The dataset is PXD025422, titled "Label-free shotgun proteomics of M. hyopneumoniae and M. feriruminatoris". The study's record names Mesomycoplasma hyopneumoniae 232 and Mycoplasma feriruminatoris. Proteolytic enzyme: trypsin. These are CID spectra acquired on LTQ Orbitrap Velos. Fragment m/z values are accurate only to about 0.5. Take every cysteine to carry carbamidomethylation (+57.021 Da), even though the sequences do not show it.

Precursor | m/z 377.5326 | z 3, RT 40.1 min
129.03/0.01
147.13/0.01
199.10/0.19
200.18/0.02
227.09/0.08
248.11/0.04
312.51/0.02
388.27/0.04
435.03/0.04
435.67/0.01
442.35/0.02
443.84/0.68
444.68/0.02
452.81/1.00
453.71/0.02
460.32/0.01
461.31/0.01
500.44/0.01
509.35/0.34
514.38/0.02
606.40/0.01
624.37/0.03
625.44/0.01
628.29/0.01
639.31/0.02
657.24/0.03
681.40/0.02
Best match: LIEFNHETK, confident
Mass error: -0.7 ppm | Cleavages seen: 5 of 8 | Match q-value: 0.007 | Protein's organism: Mesomycoplasma hyopneumoniae | Observed mass: 1129.576 Da | Order taken from the database: N5-E7, T8-K9
Matched peaks:
m/z 452.81: y7++
m/z 443.84: y7-H2O++
m/z 509.35: y8++
m/z 199.10: a2
m/z 227.09: b2
m/z 248.11: y2
m/z 388.27: y6++
m/z 442.35: b7++
m/z 628.29: y5